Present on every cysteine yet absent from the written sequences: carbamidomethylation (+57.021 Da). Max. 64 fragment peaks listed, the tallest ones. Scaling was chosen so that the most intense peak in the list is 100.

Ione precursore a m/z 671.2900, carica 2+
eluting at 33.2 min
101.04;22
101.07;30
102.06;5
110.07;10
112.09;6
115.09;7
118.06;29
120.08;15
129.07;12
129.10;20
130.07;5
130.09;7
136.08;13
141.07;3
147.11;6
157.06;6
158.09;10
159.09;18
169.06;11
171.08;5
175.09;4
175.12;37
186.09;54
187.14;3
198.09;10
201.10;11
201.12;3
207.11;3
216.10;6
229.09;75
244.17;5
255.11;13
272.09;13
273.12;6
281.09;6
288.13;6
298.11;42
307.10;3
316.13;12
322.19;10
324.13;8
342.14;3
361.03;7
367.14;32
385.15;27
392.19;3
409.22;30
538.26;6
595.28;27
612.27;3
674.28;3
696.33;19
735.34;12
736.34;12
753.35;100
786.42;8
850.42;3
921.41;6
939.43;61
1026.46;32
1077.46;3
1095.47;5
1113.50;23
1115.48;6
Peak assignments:
m/z 175.12: y_1
m/z 322.19: y_2
m/z 409.22: y_3
m/z 538.26: y_4
m/z 595.28: y_5
m/z 696.33: y_6
m/z 753.35: y_7
m/z 939.43: y_8
m/z 1026.46: y_9
m/z 1113.50: y_10
m/z 101.04: b_1
m/z 229.09: b_2
m/z 316.13: b_3
m/z 158.09: y_1-NH3
m/z 392.19: y_3-NH3
m/z 735.34: y_7-H2O
m/z 612.27: y_11-H2O(2+)
m/z 298.11: b_3-H2O
m/z 385.15: b_4-H2O
m/z 201.10: a_2
m/z 288.13: a_3
m/z 198.09: QS-H2O internal
m/z 216.10: QS internal
m/z 101.07: immonium Q
m/z 102.06: immonium E
m/z 112.09: immonium R-NH3
m/z 120.08: immonium F
m/z 159.09: immonium W
Assignment: [Carbamyl]-GQSSWGTGESFR (high)
Molecular formula: C56H80N18O21
Monoisotopic mass: 1340.5745 Da
Error: -6.8 ppm
Backbone bonds with an ion: 11 of 11
Protein match: Lamin-B2 (LMNB2, Q03252)
Location: 550-561
Precursor neutral mass: 1340.565 Da

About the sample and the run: Taxonomy: Homo sapiens. The sample: material: lung tissue; clinical group: lung squamous cell carcinoma tumor; method: label-free LC-MS/MS, Q Exactive, basic reversed-phase fractionation; fraction: bRPLC fraction 06. The peptides come from proteins digested with trypsin. Fragmentation | HCD.